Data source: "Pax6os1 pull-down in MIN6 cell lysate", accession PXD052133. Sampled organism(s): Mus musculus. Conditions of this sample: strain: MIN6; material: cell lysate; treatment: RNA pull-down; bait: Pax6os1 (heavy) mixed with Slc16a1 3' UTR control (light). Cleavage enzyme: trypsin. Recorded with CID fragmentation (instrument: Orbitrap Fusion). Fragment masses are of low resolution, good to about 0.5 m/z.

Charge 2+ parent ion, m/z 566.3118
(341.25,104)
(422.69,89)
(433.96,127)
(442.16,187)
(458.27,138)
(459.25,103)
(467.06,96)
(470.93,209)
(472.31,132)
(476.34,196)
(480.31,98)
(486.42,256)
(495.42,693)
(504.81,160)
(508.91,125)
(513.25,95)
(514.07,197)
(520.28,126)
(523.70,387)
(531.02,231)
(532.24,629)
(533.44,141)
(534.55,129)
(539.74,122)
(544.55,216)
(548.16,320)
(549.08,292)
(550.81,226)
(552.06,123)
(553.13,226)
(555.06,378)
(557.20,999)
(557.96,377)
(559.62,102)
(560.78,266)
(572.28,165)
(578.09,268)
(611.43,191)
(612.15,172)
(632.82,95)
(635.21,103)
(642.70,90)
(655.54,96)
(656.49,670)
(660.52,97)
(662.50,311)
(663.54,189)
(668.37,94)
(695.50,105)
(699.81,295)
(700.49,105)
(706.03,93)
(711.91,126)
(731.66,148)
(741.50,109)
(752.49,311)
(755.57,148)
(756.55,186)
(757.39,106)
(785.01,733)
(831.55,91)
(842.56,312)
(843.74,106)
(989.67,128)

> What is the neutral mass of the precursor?
1130.609 Da, the result of (m/z minus 1.00728) times 2.

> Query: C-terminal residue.
Lysine, i.e. K.

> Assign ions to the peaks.
341.25 is y3 | 442.16 is y4 | 656.49 is y6 | 755.57 is y7 | 842.56 is y8 | 989.67 is y9 | 495.42 is y9^2 | 531.02 is y10^2 | 476.34 is b5 | 458.27 is b5-18 | 557.20 is prec-18^2 | 843.74 is y8+i

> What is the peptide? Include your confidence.
1. AAM(+15.99)SVTLTSVK(+8.01) [almost certain]

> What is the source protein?
Sorbin and SH3 domain-containing protein 2 (Sorbs2, Q3UTJ2), residues 13 to 23.